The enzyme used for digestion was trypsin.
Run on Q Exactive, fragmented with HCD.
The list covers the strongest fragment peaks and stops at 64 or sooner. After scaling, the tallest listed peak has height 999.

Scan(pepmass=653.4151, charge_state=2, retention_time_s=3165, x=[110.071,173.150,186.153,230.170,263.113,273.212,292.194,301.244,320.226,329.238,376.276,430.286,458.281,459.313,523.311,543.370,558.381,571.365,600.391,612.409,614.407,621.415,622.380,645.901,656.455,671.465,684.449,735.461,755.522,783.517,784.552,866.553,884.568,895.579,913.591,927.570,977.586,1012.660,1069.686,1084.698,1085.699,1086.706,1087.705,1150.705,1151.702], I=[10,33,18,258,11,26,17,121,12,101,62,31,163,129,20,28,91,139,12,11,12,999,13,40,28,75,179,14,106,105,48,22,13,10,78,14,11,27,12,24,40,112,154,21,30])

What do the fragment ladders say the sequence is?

The precursor ion (m/z 653.4151, charge 2+) has a neutral mass of 1304.816 Da.

Series: y; read from: C-terminus; start: water plus a proton (19.018):
y1 376.276: +357.258 = K(+229.16)
y2 523.311: +147.035 = M(+15.99)
y3 622.380: +99.069 = V
y4 735.461: +113.081 = L/I
y6 977.586: +242.125 = a gap, perhaps E + L/I
Step from the last y ion to MH+: 328.24 = V with the terminal +229.16

Starting from a proton (1.007), the b series reads from the N-terminus:
b1 329.238: +328.231 = V with the terminal +229.16
b2 458.281: +129.043 = E
b3 571.365: +113.084 = L/I
b4 684.449: +113.084 = L/I
b5 783.517: +99.068 = V
Last b -> MH+ - H2O (whole peptide): 504.30 = a gap, perhaps K(+229.16) + M(+15.99)

The peptide that matches is [TMT6plex]-VELLVM[Oxidation]K[TMT6plex], with a calculated mass of 1304.814 Da. Caveat: nothing in these steps tells L from I.

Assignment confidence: secure
Fragment matches: 621.42 [precursor-CH4SO²⁺], 230.17 [tag ion], 684.45 [b4], 458.28 [b2], 571.37 [b3], 459.31 [y2-CH4SO], 301.24 [a1], 755.52 [a5], 783.52 [b5], 329.24 [b1], 558.38 [y3-CH4SO], 913.59 [y6-CH4SO], 671.47 [y4-CH4SO], 376.28 [y1], 784.55 [y5-CH4SO], 430.29 [a2], 656.46 [a4], 543.37 [a3], 866.55 [b6-CH4SO], 523.31 [y2], 735.46 [y4], 622.38 [y3], 977.59 [y6]